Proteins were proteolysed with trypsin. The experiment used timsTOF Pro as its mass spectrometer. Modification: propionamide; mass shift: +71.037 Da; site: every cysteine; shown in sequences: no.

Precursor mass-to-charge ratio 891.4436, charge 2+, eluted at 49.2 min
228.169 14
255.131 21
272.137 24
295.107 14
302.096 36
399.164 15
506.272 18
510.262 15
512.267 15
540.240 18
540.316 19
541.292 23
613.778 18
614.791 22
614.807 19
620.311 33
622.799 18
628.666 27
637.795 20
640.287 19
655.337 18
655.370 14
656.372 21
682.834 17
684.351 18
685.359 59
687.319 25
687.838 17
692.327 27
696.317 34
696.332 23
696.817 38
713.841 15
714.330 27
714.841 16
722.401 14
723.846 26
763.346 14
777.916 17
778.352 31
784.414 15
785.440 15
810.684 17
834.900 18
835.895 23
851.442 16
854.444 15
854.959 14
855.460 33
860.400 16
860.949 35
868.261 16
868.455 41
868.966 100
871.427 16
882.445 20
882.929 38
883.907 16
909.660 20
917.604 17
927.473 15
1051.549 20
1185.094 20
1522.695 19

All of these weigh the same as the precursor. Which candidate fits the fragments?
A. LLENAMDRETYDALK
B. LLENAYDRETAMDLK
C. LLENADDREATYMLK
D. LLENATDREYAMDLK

C, which is LLENADDREATYMLK.

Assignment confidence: 0.99
Fragment annotation:
506.272,y(8)²⁺
541.292,b(5)
614.791,b(11)²⁺
655.337,y(5)
687.319,b(12)-H2O²⁺
696.332,b(12)²⁺
713.841,y(12)²⁺
778.352,y(13)²⁺
834.900,y(14)²⁺
882.445,precursor-H2O²⁺
882.929,precursor-NH3²⁺
1522.695,b(13)